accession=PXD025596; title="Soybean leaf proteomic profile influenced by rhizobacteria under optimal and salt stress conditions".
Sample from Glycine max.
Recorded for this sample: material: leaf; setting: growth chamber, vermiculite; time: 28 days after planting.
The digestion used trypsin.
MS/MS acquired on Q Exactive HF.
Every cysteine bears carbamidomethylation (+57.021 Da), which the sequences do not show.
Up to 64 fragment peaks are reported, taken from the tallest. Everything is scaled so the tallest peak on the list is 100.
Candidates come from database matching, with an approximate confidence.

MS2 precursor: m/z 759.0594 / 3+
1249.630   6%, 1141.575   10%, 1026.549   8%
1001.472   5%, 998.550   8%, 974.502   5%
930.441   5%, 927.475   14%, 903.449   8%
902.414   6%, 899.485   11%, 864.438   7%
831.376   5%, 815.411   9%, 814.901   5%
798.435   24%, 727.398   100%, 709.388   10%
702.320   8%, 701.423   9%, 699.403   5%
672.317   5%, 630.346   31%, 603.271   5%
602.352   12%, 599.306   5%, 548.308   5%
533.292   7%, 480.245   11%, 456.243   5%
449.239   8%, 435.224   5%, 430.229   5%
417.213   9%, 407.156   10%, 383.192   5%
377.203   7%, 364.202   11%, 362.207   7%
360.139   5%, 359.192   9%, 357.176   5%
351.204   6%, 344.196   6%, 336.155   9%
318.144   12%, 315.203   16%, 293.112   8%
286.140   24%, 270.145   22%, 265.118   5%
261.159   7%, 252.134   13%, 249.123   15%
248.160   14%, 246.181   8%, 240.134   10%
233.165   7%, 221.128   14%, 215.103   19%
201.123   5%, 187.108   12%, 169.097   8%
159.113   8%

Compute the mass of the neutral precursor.
From (m/z − 1.00728) × 3 we get 2274.156 Da.

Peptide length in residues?
Peptide length = 21 residues.

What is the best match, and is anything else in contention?
VSTFIVTEEKDVEAPPGVETK - 99%

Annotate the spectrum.
727.40  y7+
630.35  y6+
286.14  internal-GVE
798.44  y8+
270.15  b3-H2O+
215.10  internal-DV
249.12  internal-TF
221.13  internal-TF-CO
927.48  y9+
248.16  y2+
252.13  internal-PPG
187.11  b2+
318.14  internal-STF-H2O
480.25  internal-PPGVE
364.20  y7++
1141.58  y11+
709.39  y7-H2O+
417.21  b4-H2O+
359.19  y3-H2O+
336.16  internal-STF
169.10  b2-H2O+
449.24  internal-STFI
1026.55  y10+
159.11  a2+
377.20  y3+
233.17  internal-FI-CO
533.29  y5+
362.21  internal-TFI
864.44  y16++
261.16  internal-FI
1249.63  b11+
351.20  internal-PPGV
344.20  internal-TFI-H2O
360.14  internal-TEE
548.31  b5+
201.12  internal-VT
383.19  internal-PGVE
814.90  y15++
435.22  b4+
Probable second peptide in the scan: YENLVEAGVIDPAK (2+, m/z 759.40): b2+ 293.11, y3+ 315.20, b3+ 407.16, y4+ 430.23, y7+ 699.40, y9+ 899.49, y10+ 998.55